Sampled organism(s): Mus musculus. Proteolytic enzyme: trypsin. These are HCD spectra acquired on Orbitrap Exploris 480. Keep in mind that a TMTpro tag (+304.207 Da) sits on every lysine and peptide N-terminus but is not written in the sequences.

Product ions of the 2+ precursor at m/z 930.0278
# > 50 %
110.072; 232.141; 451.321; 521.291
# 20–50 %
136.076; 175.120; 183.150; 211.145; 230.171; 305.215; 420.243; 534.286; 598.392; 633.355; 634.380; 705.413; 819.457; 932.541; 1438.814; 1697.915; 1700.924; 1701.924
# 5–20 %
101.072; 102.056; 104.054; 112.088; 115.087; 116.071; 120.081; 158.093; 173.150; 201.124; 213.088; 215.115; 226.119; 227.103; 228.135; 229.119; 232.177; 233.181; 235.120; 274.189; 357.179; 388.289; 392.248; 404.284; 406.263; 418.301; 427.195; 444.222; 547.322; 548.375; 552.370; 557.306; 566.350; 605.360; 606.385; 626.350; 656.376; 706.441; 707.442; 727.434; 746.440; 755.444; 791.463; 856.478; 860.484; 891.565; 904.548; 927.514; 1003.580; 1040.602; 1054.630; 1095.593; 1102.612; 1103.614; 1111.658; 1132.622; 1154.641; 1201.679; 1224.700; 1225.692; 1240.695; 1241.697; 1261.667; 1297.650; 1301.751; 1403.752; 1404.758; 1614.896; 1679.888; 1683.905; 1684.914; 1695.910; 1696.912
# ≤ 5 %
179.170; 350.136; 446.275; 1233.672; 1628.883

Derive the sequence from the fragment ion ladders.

With a charge of 2+, the precursor at m/z 930.0278 amounts to 1858.041 Da as a neutral molecule.

From the C-terminus, the y series, with water plus one proton (19.018) as its origin:
y1 451.321: +432.303 = K(+304.21)
y2 598.392: +147.071 = F
y3 727.434: +129.042 = E
y4 856.478: +129.044 = E
y5 927.514: +71.036 = A
y6 1040.602: +113.088 = L/I
y7 1154.641: +114.039 = N
From: last y ion; to: whole peptide (MH+); difference: 704.41 = an unassigned stretch

b ladder, starting at 1.007 for a proton, read from the N-terminus:
b1 406.263: +405.256 = T with the terminal +304.21
b2 521.291: +115.028 = D
b3 634.380: +113.089 = L/I
b4 705.413: +71.033 = A
b5 819.457: +114.044 = N
b6 932.541: +113.084 = L/I
b7 1003.580: +71.039 = A
b8 1132.622: +129.042 = E
b9 1261.667: +129.045 = E
Beyond the last b ion, up to the whole peptide (MH+, less water): 579.37 = a gap that may be F + K(+304.21) (this step gives no order)

The matched peptide reads TDIANLAEEFK and has a calculated mass of 1858.033 Da. The masses do not tell L from I, so that choice is not read from the ladders.

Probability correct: 99%
Matched peaks: {"y1 +K": 451.321, "y2 +F": 598.392, "y3 +E": 727.434, "y4 +E": 856.478, "y5 +A": 927.514, "y6 +L": 1040.602, "y7 +N": 1154.641, "b1 +T": 406.263, "b2 +D": 521.291, "b3 +I": 634.380, "b4 +A": 705.413, "b5 +N": 819.457, "b6 +L": 932.541, "b7 +A": 1003.580, "b8 +E": 1132.622, "b9 +E": 1261.667, "a3": 606.385, "a5": 791.463, "a6": 904.548, "a9": 1233.672, "imm(E)": 102.056, "imm(F)": 120.081, "intact tag": 305.215}